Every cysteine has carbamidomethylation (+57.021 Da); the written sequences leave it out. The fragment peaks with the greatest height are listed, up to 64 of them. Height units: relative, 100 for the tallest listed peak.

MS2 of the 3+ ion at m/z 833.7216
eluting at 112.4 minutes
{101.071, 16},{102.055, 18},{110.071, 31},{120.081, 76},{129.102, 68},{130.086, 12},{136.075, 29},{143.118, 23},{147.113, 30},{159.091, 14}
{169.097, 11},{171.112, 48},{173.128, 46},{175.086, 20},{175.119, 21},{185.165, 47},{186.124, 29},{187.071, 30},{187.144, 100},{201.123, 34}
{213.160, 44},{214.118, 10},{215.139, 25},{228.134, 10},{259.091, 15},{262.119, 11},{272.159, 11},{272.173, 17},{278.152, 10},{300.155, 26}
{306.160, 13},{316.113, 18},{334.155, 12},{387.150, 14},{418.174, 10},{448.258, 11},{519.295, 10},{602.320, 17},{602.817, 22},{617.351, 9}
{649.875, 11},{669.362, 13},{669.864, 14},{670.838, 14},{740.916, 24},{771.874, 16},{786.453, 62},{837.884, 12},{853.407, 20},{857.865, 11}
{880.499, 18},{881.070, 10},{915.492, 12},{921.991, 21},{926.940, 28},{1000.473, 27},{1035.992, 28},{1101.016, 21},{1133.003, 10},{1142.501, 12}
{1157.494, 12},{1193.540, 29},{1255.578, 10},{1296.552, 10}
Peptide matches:
  LGEEAFFYHSN(deam)CKEPGIAGLMK | 90%
Matched intensity: 49% | Bonds covered: 15 of 21 | Measured neutral mass: 2498.143 Da | Order not fixed by the main ion series: H9-N11, C12-K13, P15-I17, G19-L20
Fragment annotation: 102.055 is E immonium | 110.071 is H immonium | 120.081 is F immonium | 129.102 is y1-H2O | 130.086 is y1-NH3 | 136.075 is Y immonium | 143.118 is a2 | 147.113 is y1 | 171.112 is b2 | 272.159 is a3 | 278.152 is y2 | 300.155 is b3 | 316.113 is internal GEE | 387.150 is internal GEEA | 418.174 is internal CKE | 448.258 is y4 | 519.295 is y5 | 602.320 is y11²⁺ | 602.817 is y11²⁺ 13C | 771.874 is y14²⁺ | 786.453 is y8 | 853.407 is y15²⁺ | 915.492 is y9 | 926.940 is y16²⁺ | 1000.473 is y17²⁺ | 1035.992 is y18²⁺ | 1193.540 is y21²⁺ | 1296.552 is b11

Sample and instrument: Species sampled: Homo sapiens. Conditions of this sample: method: strong cation exchange fractionation; extract: strong cation exchange peptide fraction; fraction: SCX fraction X. Peptides were produced with trypsin as the protease. Peptide fragmentation: HCD.